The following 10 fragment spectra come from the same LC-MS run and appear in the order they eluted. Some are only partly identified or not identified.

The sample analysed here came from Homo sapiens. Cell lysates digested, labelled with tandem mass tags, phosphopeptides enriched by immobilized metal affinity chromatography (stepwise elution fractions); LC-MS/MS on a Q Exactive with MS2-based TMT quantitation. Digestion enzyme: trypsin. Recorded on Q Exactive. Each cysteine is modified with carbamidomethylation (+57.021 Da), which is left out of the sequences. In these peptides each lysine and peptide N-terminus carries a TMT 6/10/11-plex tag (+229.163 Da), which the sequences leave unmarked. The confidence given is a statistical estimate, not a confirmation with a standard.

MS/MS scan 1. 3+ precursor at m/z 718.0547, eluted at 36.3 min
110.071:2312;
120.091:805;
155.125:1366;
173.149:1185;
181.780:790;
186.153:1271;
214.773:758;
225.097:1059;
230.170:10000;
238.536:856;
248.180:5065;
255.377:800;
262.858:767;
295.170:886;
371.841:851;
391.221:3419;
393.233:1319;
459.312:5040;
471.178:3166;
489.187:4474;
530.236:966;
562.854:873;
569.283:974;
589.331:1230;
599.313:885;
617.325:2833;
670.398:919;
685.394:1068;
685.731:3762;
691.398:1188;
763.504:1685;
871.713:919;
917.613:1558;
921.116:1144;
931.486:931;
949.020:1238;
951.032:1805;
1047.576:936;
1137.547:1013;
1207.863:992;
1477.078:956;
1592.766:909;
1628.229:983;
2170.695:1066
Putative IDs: {"YSHVSQHS(+79.97)PSKK": "90%"}
Calculated mass: 2151.1446 Da; Backbone bonds with an ion: 4 of 11; Taxon: Homo sapiens; Order not shown by the fragments: S2-H3, V4-Q6, H7-S8, P9-K12
Ions assigned:
  110.071 H immonium
  230.170 whole tag
  393.233 b1
  459.312 y4++
  569.283 b8-H3PO4++
  589.331 a3
  599.313 b3-H2O
  617.325 b3
  685.394 p-H3PO4+++
  917.613 y4
  931.486 b6

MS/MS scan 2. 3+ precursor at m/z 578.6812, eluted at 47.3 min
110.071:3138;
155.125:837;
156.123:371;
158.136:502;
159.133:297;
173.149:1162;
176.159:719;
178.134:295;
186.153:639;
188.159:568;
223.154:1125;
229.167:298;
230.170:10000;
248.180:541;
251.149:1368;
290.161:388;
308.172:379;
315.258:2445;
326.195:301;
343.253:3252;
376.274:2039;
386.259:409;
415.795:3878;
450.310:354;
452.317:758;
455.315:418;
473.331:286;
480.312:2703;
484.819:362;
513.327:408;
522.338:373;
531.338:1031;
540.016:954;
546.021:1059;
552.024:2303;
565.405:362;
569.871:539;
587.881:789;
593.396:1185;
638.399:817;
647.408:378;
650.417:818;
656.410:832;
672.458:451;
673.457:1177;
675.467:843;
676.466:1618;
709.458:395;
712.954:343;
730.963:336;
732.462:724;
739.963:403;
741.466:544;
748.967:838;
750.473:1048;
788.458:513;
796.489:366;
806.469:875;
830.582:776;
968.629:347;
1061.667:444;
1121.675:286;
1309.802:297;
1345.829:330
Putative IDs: {"IHLGSS(+79.97)PKK": "95%"}
Calculated mass: 1733.0209 Da; Backbone bonds with an ion: 6 of 8; Taxon: Homo sapiens; Order not shown by the fragments: S5-S6, P7-K8
Ions assigned:
  110.071 H immonium
  230.170 whole tag
  308.172 internal HLG
  315.258 a1
  343.253 b1
  376.274 y1
  415.795 y3++
  450.310 y4-H3PO4++
  452.317 a2
  480.312 b2
  522.338 y6-H3PO4++
  546.021 p-H3PO4+++
  565.405 a3
  593.396 b3
  647.408 y8-H3PO4++
  650.417 b4
  806.469 b6-H3PO4
  830.582 y3

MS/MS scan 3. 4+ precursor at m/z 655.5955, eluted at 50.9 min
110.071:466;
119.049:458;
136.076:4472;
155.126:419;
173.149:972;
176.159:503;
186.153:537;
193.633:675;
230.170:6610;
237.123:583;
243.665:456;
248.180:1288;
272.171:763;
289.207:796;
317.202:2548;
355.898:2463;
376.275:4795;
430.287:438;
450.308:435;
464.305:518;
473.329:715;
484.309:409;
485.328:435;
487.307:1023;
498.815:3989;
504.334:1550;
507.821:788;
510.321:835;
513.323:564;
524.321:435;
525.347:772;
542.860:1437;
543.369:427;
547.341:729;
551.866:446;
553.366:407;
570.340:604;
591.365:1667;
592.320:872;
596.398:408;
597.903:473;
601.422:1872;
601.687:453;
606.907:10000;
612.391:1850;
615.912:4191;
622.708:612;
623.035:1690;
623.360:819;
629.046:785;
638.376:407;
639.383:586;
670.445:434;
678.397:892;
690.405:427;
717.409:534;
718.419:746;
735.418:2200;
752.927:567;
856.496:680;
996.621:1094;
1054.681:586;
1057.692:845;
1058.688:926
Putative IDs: {"SPVGKS(+79.97)PPSTGSTYGSSQK": "98%"}
Calculated mass: 2618.3561 Da; Backbone bonds with an ion: 9 of 18; Taxon: Homo sapiens; Order not shown by the fragments: P2-V3, S6-Y14
Ions assigned:
  136.076 Y immonium
  230.170 whole tag
  289.207 a1
  317.202 b1
  376.275 y1
  464.305 b5++
  485.328 a3
  487.307 y2-NH3
  498.815 b6-H3PO4++
  504.334 y2
  513.323 b3
  547.341 b7-H3PO4++
  570.340 b4
  591.365 y3
  639.383 b9-H3PO4++
  678.397 y4
  717.409 y5-H2O
  718.419 b11-H3PO4++
  735.418 y5
  996.621 b6-H3PO4

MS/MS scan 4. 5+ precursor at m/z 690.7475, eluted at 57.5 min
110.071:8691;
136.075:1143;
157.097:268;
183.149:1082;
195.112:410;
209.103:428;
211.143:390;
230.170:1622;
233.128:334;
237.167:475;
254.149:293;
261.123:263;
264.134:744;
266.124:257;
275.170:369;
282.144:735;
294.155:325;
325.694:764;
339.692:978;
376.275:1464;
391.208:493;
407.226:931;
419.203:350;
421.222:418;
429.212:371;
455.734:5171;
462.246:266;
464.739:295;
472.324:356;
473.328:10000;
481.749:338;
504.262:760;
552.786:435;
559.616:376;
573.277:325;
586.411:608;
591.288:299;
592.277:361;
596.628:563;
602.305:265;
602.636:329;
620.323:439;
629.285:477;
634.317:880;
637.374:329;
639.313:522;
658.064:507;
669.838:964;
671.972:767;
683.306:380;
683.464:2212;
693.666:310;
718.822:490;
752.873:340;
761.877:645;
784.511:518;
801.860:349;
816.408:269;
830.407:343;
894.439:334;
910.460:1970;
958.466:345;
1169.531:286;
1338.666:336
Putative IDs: {"YREYS(+79.97)PPYAPSHQQYPPSHATPLPK": "99%"}
Calculated mass: 3448.7011 Da; Backbone bonds with an ion: 13 of 24; Taxon: Homo sapiens; Order not shown by the fragments: Y1-R2, S5-Y8, P10-Q13, P16-A20
Ions assigned:
  110.071 H immonium
  136.075 Y immonium
  183.149 internal PL-CO
  195.112 internal PP
  209.103 internal HA
  211.143 internal PL
  230.170 whole tag
  233.128 internal PY-CO
  237.167 y2++
  261.123 internal PY
  264.134 internal PPS-H2O
  266.124 internal HQ
  275.170 b2++
  282.144 internal PPS
  339.692 b3++
  376.275 y1
  419.203 internal PPSH
  421.222 b4++
  429.212 internal PPYA
  455.734 b5-H3PO4++
  473.328 y2
  504.262 b6-H3PO4++
  552.786 b7-H3PO4++
  586.411 y3
  591.288 internal PPSHAT
  629.285 b13+++
  634.317 b8-H3PO4++
  637.374 y10++
  669.838 b9-H3PO4++
  671.972 b14+++
  683.306 b8++
  683.464 y4
  718.822 b9++
  761.877 b11-H3PO4++
  784.511 y5
  801.860 b11-H2O++
  830.407 b12-H3PO4++
  894.439 b13-H3PO4++
  910.460 b5-H3PO4
  958.466 b14-H3PO4++
  1338.666 b9-H3PO4

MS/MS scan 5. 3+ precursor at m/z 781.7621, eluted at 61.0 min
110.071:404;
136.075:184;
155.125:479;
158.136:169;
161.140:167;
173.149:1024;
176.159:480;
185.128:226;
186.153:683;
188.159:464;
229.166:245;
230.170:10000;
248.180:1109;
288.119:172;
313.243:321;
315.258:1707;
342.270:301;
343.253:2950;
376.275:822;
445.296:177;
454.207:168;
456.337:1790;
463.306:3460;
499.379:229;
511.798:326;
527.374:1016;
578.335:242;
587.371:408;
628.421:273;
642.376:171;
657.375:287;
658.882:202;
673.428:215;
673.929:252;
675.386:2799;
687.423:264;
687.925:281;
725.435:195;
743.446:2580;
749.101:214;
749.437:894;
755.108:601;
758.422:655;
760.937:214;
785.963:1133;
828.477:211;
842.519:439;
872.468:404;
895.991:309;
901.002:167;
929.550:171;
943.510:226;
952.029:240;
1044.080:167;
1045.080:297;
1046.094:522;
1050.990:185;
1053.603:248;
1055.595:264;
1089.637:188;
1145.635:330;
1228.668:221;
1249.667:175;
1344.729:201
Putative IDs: {"ILATDVSSKNT(+79.97)PDSK": "99%"}
Calculated mass: 2342.2703 Da; Backbone bonds with an ion: 12 of 14; Taxon: Homo sapiens; Order not shown by the fragments: S8-K9, N10-T11
Ions assigned:
  185.128 internal LA
  230.170 whole tag
  288.119 internal ATD
  315.258 a1
  343.253 b1
  376.275 y1
  445.296 y2-H2O
  456.337 b2
  463.306 y2
  499.379 a3
  527.374 b3
  578.335 y3
  628.421 b4
  657.375 y4-H2O
  658.882 y8-H3PO4++
  675.386 y4
  687.423 b9++
  687.925 b9++ 13C
  725.435 b5-H2O
  743.446 b5
  749.101 p-H3PO4+++
  758.422 y5-H3PO4
  785.963 b11-H3PO4++
  842.519 b6
  872.468 y6-H3PO4
  929.550 b7
  952.029 y14-H3PO4++

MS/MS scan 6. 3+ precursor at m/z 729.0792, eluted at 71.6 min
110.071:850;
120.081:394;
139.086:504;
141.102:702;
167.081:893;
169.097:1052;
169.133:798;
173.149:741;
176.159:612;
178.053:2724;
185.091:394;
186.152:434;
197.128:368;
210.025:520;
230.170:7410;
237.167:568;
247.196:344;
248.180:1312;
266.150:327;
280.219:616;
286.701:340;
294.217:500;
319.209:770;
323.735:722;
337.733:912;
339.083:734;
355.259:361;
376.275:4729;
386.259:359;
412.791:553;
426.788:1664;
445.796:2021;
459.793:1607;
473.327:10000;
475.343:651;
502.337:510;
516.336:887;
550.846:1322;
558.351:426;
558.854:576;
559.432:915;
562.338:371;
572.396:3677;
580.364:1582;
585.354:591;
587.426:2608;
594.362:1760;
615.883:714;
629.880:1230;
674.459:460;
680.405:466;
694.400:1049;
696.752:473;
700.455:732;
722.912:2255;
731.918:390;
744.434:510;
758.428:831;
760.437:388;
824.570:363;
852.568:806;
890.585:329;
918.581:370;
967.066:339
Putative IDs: {"KSPFLS(+79.97)SAEGAVPK": "90%", "KSPFLSS(+79.97)AEGAVPK": "5%"}
Same sequence; the site is what is uncertain.
Calculated mass: 2184.2164 Da; Backbone bonds with an ion: 9 of 13; Taxon: Homo sapiens; Order not shown by the fragments: S6-E9, G10-A11
Ions assigned under the best match:
  120.081 F immonium
  167.081 internal SP-H2O
  169.133 internal VP-CO
  185.091 internal SP
  197.128 internal VP
  230.170 whole tag
  237.167 y2++
  286.701 y3++
  294.217 b1++
  337.733 b2++
  376.275 y1
  386.259 b3++
  459.793 b4++
  473.327 y2
  516.336 b5++
  550.846 b6-H3PO4++
  559.432 a1
  572.396 y3
  587.426 b1
  594.362 b7-H3PO4++
  629.880 b8-H3PO4++
  674.459 b2
  694.400 b9-H3PO4++
  700.455 y5
  722.912 b10-H3PO4++
  758.428 b11-H3PO4++
  890.585 a4
  918.581 b4

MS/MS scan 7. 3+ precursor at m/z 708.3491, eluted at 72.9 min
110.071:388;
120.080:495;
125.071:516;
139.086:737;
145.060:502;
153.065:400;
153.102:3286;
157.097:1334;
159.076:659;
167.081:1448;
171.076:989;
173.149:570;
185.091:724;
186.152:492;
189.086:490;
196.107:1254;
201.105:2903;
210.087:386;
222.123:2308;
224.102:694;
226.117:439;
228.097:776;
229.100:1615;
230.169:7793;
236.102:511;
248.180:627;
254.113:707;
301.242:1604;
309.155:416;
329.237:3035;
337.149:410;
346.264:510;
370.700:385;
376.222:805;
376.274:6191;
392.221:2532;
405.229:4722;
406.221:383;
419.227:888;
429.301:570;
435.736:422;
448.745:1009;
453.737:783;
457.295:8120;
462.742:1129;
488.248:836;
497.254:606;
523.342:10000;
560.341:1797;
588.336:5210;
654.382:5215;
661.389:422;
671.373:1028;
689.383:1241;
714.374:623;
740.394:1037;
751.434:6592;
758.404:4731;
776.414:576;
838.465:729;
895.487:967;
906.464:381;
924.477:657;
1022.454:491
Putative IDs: {"VQMTS(+79.97)PSSTGSPMFK": "60%", "VQMTSPS(+79.97)STGSPMFK": "20%", "VQMTSPSS(+79.97)TGSPMFK": "10%", "VQMTSPSST(+79.97)GSPMFK": "5%"}
Same sequence; the site is what is uncertain.
Taxon: Homo sapiens
Ions assigned under the best match:
  120.080 F immonium
  145.060 internal GS
  157.097 internal PS-CO
  159.076 internal TG
  167.081 internal PS-H2O
  171.076 internal ST-H2O
  185.091 internal PS
  189.086 internal ST
  201.105 internal PM-CO
  229.100 internal PM
  230.169 whole tag
  301.242 a1
  329.237 b1
  376.222 y4++
  376.274 y1
  429.301 a2
  457.295 b2
  523.342 y2
  560.341 a3
  588.336 b3
  654.382 y3
  661.389 a4
  671.373 b4-H2O
  689.383 b4
  751.434 y4
  758.404 b5-H3PO4
  838.465 y5
  895.487 y6
  1022.454 b7-H2O

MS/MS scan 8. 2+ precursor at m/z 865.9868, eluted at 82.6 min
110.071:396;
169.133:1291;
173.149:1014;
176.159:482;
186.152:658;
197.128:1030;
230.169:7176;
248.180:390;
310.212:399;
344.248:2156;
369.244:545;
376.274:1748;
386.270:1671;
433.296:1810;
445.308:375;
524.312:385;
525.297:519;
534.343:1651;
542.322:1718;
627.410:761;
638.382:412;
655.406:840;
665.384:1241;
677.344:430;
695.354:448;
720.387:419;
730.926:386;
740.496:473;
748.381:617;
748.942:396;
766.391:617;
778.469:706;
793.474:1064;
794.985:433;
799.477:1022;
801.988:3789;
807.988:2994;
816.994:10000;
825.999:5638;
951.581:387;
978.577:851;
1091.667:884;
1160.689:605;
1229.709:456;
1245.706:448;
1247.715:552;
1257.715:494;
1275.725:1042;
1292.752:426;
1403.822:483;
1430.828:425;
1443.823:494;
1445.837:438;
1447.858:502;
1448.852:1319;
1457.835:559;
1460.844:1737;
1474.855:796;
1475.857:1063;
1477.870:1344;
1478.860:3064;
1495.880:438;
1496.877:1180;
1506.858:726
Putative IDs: {"RSS(+79.97)LLSLMTGK": "90%", "RS(+79.97)SLLSLMTGK": "10%"}
Same sequence; the site is what is uncertain.
Calculated mass: 1729.9567 Da; Backbone bonds with an ion: 8 of 10; Taxon: Homo sapiens; Order not shown by the fragments: S2-S3, L5-S6
Ions assigned under the best match:
  230.169 whole tag
  376.274 y1
  386.270 b1
  433.296 y2
  445.308 a2
  534.343 y3
  542.322 b3-H3PO4
  655.406 b4-H3PO4
  665.384 y4
  778.469 y5
  816.994 p-H3PO4++
  978.577 y7
  1091.667 y8
  1160.689 y9-H3PO4
  1247.715 y10-H3PO4
  1257.715 b10-H3PO4

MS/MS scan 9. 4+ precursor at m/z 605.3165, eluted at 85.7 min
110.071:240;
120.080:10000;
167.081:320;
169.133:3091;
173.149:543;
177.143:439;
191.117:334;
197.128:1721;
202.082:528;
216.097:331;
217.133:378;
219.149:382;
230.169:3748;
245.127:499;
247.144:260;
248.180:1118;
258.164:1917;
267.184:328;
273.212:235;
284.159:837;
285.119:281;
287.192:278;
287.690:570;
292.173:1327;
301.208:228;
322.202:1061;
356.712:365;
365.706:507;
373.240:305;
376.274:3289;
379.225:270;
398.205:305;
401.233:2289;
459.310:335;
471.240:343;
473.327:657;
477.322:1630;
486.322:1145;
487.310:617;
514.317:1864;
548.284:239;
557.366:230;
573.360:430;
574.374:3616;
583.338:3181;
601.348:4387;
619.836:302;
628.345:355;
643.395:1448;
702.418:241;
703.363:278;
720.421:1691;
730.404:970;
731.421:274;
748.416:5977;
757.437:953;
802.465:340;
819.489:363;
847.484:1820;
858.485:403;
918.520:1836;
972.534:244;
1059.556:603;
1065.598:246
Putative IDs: {"GNISFVAFPVSNTNS(+79.97)PTK": "99%"}
Calculated mass: 2417.2398 Da; Backbone bonds with an ion: 11 of 17; Taxon: Homo sapiens; Order not shown by the fragments: P9-S15
Ions assigned:
  120.080 F immonium
  169.133 internal PV-CO
  197.128 internal PV
  202.082 internal SN
  216.097 internal NT
  217.133 internal FP-CO
  219.149 internal FV-CO
  230.169 whole tag
  245.127 internal FP
  247.144 internal FV
  284.159 internal PVS
  287.192 b1
  287.690 y3++
  322.202 y4-H3PO4++
  373.240 a2
  376.274 y1
  379.225 y5-H3PO4++
  398.205 internal PVSN
  401.233 b2
  459.310 y2-H2O
  477.322 y2
  486.322 a3
  514.317 b3
  574.374 y3
  583.338 b4-H2O
  601.348 b4
  628.345 y10-H3PO4++
  643.395 y4-H3PO4
  720.421 a5
  730.404 b5-H2O
  748.416 b5
  757.437 y5-H3PO4
  819.489 a6
  847.484 b6
  858.485 y6-H3PO4
  918.520 b7
  972.534 y7-H3PO4
  1059.556 y8-H3PO4
  1065.598 b8

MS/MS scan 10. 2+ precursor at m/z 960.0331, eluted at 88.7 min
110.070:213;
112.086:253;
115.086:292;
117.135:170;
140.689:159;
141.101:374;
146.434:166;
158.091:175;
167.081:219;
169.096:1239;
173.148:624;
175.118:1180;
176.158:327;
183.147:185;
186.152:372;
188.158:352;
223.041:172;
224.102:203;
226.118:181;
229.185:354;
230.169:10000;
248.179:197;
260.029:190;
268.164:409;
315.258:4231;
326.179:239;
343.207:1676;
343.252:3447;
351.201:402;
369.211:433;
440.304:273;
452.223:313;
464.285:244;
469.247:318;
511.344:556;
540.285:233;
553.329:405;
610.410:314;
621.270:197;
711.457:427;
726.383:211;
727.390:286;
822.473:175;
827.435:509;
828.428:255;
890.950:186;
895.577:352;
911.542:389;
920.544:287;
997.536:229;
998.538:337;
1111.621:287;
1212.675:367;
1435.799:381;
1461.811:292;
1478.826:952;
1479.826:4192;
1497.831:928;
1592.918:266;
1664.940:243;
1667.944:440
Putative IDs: {"IPAVTLAVTSVAGS(+79.97)PAR": "98%"}
Calculated mass: 1918.0492 Da; Backbone bonds with an ion: 8 of 16; Taxon: Homo sapiens; Order not shown by the fragments: L6-A7, V8-S14, P15-A16
Ions assigned:
  112.086 R-NH3 immonium
  158.091 y1-NH3
  175.118 y1
  230.169 whole tag
  268.164 internal PAV
  315.258 a1
  326.179 y3-NH3
  343.207 y3
  343.252 b1
  369.211 internal PAVT
  440.304 b2
  469.247 y5-H3PO4
  511.344 b3
  540.285 y6-H3PO4
  553.329 internal PAVTLA
  610.410 b4
  711.457 b5
  726.383 y8-H3PO4
  827.435 y9-H3PO4
  895.577 b7
  997.536 y11-H3PO4
  1478.826 y16-H3PO4